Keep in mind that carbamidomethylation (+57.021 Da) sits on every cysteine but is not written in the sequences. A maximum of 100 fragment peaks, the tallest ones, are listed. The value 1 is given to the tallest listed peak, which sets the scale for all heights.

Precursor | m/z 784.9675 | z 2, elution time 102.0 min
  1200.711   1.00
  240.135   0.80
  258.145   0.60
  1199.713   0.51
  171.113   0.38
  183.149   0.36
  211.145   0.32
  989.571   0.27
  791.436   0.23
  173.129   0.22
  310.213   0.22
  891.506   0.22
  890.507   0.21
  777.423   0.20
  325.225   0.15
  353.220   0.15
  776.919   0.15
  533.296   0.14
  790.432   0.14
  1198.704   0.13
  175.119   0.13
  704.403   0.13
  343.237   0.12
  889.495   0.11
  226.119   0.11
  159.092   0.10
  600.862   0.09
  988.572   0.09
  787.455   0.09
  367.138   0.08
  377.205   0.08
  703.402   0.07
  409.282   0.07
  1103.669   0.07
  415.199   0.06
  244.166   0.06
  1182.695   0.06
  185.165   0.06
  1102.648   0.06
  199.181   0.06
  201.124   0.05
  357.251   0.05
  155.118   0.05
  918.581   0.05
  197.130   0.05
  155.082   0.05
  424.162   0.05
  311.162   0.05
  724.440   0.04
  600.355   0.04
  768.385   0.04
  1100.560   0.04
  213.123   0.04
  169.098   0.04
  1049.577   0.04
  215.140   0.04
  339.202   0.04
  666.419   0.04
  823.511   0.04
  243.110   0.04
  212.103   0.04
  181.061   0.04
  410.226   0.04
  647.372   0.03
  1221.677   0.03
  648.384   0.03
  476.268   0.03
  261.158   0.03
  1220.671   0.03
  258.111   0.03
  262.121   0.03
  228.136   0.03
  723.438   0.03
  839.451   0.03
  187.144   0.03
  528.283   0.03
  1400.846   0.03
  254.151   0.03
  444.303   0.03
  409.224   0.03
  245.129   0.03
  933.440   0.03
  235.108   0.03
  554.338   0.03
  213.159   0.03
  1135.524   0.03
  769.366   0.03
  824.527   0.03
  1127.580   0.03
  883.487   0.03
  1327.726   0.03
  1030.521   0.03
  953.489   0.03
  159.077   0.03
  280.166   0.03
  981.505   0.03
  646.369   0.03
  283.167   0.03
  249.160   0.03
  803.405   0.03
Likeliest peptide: VASIPIVVSGIGVTEK - 0.99
Modifications: none
Error: +1.2 ppm
Share of listed intensity explained: 30%
Bond coverage: 11 of 15
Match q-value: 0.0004
Measured neutral mass: 1567.920 Da
Fragment matches:
* 171.113 = b2
* 228.136 = int GIG
* 240.135 = b3-H2O
* 258.145 = b3
* 310.213 = int PIV
* 353.220 = b4-H2O
* 377.205 = y3
* 409.282 = int PIVV
* 476.268 = y4
* 533.296 = y5
* 646.369 = y6
* 703.402 = y7
* 790.432 = y8
* 889.495 = y9
* 988.572 = y10
* 1198.704 = y12

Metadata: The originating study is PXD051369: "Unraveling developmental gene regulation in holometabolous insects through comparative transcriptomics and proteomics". Species sampled: Bombyx mori. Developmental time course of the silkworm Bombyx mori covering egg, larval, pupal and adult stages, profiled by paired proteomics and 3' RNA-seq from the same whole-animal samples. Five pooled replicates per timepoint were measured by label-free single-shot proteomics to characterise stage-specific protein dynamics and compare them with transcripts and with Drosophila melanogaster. Enzymatic digestion was performed using trypsin. Note that the data were acquired on Orbitrap Exploris 480 with HCD fragmentation.